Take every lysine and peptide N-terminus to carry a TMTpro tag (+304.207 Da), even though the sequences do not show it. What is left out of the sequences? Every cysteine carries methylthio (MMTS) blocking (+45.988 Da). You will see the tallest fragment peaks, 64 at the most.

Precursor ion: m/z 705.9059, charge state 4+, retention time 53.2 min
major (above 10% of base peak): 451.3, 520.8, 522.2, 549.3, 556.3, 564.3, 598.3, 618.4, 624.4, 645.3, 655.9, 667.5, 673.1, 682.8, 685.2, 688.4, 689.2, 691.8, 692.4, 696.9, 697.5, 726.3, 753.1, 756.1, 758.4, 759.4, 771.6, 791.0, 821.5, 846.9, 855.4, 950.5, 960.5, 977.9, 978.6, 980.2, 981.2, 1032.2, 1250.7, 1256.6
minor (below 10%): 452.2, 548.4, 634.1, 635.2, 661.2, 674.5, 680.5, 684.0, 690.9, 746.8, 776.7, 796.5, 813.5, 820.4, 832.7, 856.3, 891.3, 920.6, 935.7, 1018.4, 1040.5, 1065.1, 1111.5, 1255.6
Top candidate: NPELPNAAQAQKEEQLK (0.99)
Modified residues: only the fixed ones
Formula: C105[13C]21H209N27[15N]6O38
Share of listed intensity explained: 43%
Protein match: SWI/SNF-related matrix-associated actin-dependent regulator of chromatin subfamily A member 5 (SMARCA5, O60264)
Residues: 803-819
Order taken from the database: N1-E3, P5-A7, Q9-A10, Q11-K12
Assigned peaks: y1 451.3, y2 564.3, y3 692.4, y4 821.5, y5 950.5, y7++ 756.1, y10++ 891.3, y13++ 1032.2, y13+++ 688.4, b3 645.3, b4 758.4, b7 1040.5, b7++ 520.8, b8 1111.5, b8++ 556.3, b10++ 655.9, b14++ 1065.1, y3-H2O 674.5, y9++ or b5 855.4, y1 13C 452.2, b4 13C 759.4

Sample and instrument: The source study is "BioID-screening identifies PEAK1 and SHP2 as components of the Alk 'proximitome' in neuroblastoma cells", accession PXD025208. The sample is from Homo sapiens. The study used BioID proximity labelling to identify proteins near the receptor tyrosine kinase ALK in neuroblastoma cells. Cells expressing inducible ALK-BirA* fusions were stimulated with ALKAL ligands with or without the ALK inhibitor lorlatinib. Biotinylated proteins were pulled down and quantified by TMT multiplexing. Digestion of the proteins employed trypsin. Run on Orbitrap Fusion Lumos, fragmented with CID. Fragment masses are of low resolution, good to about 0.5 m/z.